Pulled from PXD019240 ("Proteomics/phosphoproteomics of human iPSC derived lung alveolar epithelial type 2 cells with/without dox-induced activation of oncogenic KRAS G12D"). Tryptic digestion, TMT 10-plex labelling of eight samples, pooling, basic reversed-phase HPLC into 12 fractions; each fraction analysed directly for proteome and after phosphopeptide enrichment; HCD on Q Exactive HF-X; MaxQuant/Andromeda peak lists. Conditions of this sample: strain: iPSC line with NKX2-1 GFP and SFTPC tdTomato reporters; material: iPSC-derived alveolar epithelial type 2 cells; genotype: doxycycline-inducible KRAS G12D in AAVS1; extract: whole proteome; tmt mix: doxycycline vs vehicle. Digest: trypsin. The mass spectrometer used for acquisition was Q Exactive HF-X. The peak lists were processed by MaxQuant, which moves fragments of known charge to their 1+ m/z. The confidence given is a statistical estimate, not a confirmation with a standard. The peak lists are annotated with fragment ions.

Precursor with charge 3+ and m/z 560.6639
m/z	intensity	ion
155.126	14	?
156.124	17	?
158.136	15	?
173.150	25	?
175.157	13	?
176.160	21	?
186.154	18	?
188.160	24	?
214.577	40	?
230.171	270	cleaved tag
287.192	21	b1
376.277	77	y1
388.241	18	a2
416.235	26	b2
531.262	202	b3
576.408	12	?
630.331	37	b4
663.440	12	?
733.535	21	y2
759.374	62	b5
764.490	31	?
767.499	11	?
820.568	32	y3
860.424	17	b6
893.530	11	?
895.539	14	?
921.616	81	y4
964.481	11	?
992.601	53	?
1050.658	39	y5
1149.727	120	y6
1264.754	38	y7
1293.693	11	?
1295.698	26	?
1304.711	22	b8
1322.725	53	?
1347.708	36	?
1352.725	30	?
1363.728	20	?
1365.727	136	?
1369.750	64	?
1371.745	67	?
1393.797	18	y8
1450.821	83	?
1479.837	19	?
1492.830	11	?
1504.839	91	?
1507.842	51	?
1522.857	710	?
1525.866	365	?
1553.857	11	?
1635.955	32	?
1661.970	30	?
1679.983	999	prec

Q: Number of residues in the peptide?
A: 9 residues long.

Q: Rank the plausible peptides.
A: [TMT6plex]-GEDVETSK[TMT6plex]K[TMT6plex], 0.99

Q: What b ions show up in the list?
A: b1, b2, b3, b4, b5, b6 and b8.